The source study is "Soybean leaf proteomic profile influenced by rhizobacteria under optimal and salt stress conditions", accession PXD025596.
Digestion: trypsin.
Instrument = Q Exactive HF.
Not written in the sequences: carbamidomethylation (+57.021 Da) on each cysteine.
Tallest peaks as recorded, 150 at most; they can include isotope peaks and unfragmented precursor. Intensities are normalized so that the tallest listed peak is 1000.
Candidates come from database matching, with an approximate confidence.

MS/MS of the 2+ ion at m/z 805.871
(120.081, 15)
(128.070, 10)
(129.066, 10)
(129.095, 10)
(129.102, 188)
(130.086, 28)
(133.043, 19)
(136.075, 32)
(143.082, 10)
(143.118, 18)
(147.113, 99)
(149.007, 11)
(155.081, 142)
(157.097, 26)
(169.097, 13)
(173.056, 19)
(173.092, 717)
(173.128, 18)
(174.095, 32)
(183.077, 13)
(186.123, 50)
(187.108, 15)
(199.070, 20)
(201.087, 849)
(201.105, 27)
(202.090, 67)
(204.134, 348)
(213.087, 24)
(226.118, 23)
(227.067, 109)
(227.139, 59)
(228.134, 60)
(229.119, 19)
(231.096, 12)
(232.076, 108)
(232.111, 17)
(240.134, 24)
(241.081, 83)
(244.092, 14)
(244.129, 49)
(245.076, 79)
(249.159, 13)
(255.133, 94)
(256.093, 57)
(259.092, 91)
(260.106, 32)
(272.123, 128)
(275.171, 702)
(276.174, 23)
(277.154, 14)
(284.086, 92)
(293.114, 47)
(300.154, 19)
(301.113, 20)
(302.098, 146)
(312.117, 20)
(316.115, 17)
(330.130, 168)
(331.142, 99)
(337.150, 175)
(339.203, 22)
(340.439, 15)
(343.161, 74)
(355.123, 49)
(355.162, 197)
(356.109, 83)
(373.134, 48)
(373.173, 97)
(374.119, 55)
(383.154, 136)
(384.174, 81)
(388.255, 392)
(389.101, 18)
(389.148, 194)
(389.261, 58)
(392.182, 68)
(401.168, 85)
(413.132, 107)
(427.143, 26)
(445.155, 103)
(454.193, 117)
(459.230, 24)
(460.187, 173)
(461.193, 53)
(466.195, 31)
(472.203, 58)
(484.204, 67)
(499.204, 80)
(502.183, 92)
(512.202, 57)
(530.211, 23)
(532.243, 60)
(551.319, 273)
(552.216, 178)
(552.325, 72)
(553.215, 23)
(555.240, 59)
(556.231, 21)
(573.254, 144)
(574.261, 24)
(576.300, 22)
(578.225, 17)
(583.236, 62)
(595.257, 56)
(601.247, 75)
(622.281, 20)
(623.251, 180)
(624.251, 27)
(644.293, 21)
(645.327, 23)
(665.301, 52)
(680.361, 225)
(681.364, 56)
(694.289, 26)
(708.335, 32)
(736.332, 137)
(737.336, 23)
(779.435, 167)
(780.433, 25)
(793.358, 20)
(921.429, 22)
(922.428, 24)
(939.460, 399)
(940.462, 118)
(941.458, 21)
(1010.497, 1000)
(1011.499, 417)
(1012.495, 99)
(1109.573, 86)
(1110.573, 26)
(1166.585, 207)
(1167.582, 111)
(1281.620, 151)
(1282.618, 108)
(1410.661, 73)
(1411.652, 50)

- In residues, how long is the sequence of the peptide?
  15 amino acid residues.

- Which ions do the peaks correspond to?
  147.113 is y1+, 204.134 is y2+, 275.171 is y3+, 388.255 is y4+, 551.319 is y5+, 680.361 is y6+, 779.435 is y7+, 939.460 is y8+, 1010.497 is y9+, 1109.573 is y10+, 1166.585 is y11+, 1281.620 is y12+, 1410.661 is y13+, 201.087 is b2+, 330.130 is b3+, 445.155 is b4+, 502.183 is b5+, 601.247 is b6+, 129.102 is y1-H2O+, 130.086 is y1-NH3+, 186.123 is y2-H2O+, 187.108 is y2-NH3+, 922.428 is y8-NH3+, 183.077 is b2-H2O+, 312.117 is b3-H2O+, 427.143 is b4-H2O+, 583.236 is b6-H2O+, 173.092 is a2+, 573.254 is a6+, 129.066 is internal AG, 157.097 is internal GV, 173.056 is internal DG, 227.067 is internal ED-H2O, 228.134 is internal GVA, 229.119 is internal VE, 231.096 is internal EE-CO, 232.076 is internal AC, 232.111 is internal CV-CO, 241.081 is internal EE-H2O, 245.076 is internal ED, 249.159 is internal YI-CO, 259.092 is internal EE, 260.106 is internal CV, 272.123 is internal DGV, 277.154 is internal YI, 284.086 is internal EDG-H2O, 293.114 is internal EY, 302.098 is internal EDG, 331.142 is internal VAC, 343.161 is internal DGVA, 356.109 is internal EED-H2O, 374.119 is internal EED, 389.148 is internal CVE, 392.182 is internal VEY, 401.168 is internal EDGV, 460.187 is internal ACVE, 552.216 is internal CVEY, 133.043 is Imm-C(cam), 136.075 is Imm-Y, 174.095 is a2+ isotope, 202.090 is b2+ isotope, 276.174 is y3+ isotope, 389.261 is y4+ isotope, 461.193 is internal ACVE isotope, 552.325 is y5+ isotope, 553.215 is internal CVEY isotope, 574.261 is a6+ isotope, 681.364 is y6+ isotope, 780.433 is y7+ isotope, 940.462 is y8+ isotope, 941.458 is y8+ 2nd isotope, 1011.499 is y9+ isotope, 1012.495 is y9+ 2nd isotope, 1110.573 is y10+ isotope, 1167.582 is y11+ isotope, 1282.618 is y12+ isotope, 1411.652 is y13+ isotope

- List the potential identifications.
  AEEDGVACVEYIAGK
Posterior probability: 0.99

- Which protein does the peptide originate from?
  Leghemoglobin reductase (LOC100788043, I1MRV6), residues 358 to 372; number of other genes with the same peptide: 1.

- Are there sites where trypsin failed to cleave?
  No missed cleavages.